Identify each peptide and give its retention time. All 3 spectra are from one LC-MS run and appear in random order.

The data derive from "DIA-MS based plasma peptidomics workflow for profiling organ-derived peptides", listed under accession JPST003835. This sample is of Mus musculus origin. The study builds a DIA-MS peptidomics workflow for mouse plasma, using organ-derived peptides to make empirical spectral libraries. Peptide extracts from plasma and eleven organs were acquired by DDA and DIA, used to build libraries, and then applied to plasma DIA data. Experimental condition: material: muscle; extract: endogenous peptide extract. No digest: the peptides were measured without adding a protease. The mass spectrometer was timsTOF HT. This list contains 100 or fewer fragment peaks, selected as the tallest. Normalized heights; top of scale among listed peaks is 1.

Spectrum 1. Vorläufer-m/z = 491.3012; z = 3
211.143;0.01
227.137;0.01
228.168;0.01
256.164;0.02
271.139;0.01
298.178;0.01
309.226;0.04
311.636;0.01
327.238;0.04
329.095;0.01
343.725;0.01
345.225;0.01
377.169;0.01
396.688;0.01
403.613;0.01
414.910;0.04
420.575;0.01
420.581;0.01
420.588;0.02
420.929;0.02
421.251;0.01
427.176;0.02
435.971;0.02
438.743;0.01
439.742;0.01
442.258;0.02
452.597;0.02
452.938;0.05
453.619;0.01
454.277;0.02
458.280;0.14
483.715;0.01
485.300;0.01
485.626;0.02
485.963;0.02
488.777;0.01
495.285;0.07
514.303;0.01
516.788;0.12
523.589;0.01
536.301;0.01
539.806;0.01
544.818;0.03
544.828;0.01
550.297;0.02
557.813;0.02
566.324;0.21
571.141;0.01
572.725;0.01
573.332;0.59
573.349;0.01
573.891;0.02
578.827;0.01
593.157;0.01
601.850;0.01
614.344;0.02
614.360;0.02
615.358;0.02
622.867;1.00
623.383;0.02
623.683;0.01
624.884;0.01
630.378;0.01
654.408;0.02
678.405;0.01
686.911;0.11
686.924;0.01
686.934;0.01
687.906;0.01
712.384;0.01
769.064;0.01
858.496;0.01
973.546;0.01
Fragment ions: 345.225 [y3 +GRL], 495.285 [y9^2], 544.818 [y10^2 +V], 573.332 [y11^2 +G], 622.867 [y12^2 +V], 686.911 [y13^2 +K], 458.280 [y13^3], 228.168 [b2 +VK], 327.238 [b3 +V], 858.496 [b9], 654.408 [y6-NH3], 536.301 [y10-NH3^2], 614.344 [y12-NH3^2], 678.405 [y13-NH3^2], 211.143 [b2-NH3], 309.226 [b3-H2O], 485.300 [prec-H2O^3], 485.626 [prec-NH3^3], 256.164 [internal VGV], 271.139 [internal GVN], 485.963 [prec-NH3^3 M+1]
Likeliest peptide: VKVGVNGFGRIGRL
Assignment confidence: 99%
Recorded at 24.6 min

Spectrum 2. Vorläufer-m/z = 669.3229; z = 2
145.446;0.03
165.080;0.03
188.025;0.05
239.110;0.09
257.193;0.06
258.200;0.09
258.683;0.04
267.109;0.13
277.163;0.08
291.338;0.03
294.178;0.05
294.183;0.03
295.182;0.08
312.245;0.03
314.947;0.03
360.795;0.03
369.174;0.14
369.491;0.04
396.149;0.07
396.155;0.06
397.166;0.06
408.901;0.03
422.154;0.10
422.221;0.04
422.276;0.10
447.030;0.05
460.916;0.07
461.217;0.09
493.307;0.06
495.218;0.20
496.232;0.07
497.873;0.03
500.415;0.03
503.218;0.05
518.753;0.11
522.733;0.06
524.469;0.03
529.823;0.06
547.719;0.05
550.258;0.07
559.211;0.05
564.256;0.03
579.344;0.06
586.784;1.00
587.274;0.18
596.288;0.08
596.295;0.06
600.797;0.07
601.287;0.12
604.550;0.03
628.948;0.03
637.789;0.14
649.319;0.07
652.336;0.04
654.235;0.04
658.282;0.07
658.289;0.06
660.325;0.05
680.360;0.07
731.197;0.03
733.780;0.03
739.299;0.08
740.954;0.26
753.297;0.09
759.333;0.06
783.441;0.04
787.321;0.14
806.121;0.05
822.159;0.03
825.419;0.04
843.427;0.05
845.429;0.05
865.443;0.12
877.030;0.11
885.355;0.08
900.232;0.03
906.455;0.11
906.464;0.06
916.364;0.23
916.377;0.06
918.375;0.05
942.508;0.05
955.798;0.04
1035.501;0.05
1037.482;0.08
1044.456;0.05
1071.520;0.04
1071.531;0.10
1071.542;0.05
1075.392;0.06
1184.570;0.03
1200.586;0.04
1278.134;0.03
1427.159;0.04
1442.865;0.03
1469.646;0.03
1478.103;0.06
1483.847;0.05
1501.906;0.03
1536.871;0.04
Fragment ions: 294.183 [y2 +KF], 422.276 [y3 +K], 680.360 [y5 +EE], 843.427 [y6 +Y], 422.221 [y6^2], 942.508 [y7 +V], 1071.531 [y8 +E], 1200.586 [y9 +E], 600.797 [y9^2], 267.109 [b2 +HE], 396.149 [b3 +E], 495.218 [b4 +V], 658.282 [b5 +Y], 787.321 [b6 +E], 916.364 [b7 +E], 1044.456 [b8 +K], 522.733 [b8^2], 586.784 [b9^2 +K], 825.419 [y6-H2O], 239.110 [a2], 759.333 [a6], 660.325 [prec-H2O^2], 422.154 [internal YEE]
Likeliest peptide: HEEVYEEKKF
Assignment confidence: 99%
Recorded at 8.8 min

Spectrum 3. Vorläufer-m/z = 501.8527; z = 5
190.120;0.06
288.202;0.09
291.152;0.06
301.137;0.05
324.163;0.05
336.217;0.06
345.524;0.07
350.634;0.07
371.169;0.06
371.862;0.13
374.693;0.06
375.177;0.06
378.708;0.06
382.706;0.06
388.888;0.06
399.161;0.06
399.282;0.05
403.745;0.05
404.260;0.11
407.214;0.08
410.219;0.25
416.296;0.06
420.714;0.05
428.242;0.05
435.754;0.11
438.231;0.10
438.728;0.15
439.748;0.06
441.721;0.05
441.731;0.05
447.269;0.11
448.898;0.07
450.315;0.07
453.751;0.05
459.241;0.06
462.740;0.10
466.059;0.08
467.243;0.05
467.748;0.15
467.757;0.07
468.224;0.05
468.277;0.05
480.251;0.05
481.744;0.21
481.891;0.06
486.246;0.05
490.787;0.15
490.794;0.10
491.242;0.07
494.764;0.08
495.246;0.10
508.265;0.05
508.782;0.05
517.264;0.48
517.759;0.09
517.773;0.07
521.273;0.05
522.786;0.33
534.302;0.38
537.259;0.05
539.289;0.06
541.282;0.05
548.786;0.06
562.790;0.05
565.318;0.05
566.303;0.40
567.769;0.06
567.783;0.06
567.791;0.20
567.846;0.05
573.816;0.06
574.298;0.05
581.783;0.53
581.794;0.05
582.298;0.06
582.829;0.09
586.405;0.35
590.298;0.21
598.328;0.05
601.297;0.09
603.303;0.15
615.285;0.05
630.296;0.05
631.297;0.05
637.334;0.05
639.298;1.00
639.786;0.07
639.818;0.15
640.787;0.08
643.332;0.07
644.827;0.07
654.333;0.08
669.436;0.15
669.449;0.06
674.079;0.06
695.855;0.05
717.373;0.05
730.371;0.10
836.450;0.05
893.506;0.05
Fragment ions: 288.202 [y2 +IR], 416.296 [y3 +K], 586.405 [y5 +GI], 435.754 [y7^2 +HM(ox)], 522.786 [y9^2 +SS], 566.303 [y10^2 +S], 410.219 [y11^3 +P], 438.231 [b7^2], 481.744 [b8^2 +S], 517.264 [b9^2 +A], 581.783 [b10^2 +E], 639.298 [b11^2 +D], 490.787 [y9-CH4SO^2], 534.302 [y10-CH4SO^2], 643.332 [b5-NH3], 730.371 [b6-NH3], 508.265 [b9-H2O^2], 630.296 [b11-H2O^2], 399.161 [internal SSSH]
Likeliest peptide: ARERFSQSAEDPSSSHM(ox)GIKIR
Assignment confidence: 98%
Recorded at 10.1 min